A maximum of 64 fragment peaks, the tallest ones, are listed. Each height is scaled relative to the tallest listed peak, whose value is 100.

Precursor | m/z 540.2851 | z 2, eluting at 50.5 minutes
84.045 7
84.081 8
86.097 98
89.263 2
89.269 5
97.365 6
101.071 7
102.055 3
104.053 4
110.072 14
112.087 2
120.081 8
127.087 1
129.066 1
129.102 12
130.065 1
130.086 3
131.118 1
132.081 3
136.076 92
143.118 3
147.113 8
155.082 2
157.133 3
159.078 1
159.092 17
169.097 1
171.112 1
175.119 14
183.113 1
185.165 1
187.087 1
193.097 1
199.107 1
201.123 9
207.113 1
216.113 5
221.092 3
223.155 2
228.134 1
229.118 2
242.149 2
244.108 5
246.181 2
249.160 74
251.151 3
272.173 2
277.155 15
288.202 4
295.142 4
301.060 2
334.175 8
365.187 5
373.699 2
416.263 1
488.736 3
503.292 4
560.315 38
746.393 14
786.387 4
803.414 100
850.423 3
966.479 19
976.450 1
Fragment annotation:
m/z 84.045: immonium Q-NH3
m/z 86.097: immonium L/I
m/z 101.071: immonium Q
m/z 112.087: immonium R-NH3
m/z 136.076: immonium Y
m/z 159.092: immonium W
m/z 175.119: y1
m/z 193.097: YG-CO internal
m/z 216.113: GW-CO internal
m/z 221.092: YG internal
m/z 242.149: QI internal
m/z 244.108: GW internal
m/z 249.160: a2
m/z 277.155: b2
m/z 288.202: y2
m/z 334.175: b3
m/z 365.187: y6-NH3^2
m/z 373.699: y6^2
m/z 416.263: y3
m/z 503.292: y4
m/z 560.315: y5
m/z 746.393: y6
m/z 786.387: y7-NH3
m/z 803.414: y7
m/z 966.479: y8
Matches:
  LYGWGSQIR | confident, 99%
Modified residues: none
Monoisotopic mass: 1078.5560 Da
Explained intensity: 80%
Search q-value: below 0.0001
Protein: Type VI secretion system contractile sheath large subunit (Pden_2444, A1B4T7)
Species: Paracoccus denitrificans
Neutral mass: 1078.556 Da
Residues whose order the peaks leave open: none

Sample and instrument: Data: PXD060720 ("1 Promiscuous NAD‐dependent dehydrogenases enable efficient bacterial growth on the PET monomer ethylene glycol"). Sampled organism(s): Paracoccus denitrificans SD1. Sample conditions: material: cells. Digestion enzyme: trypsin. Spectra from Orbitrap Exploris 480, fragmentation method HCD.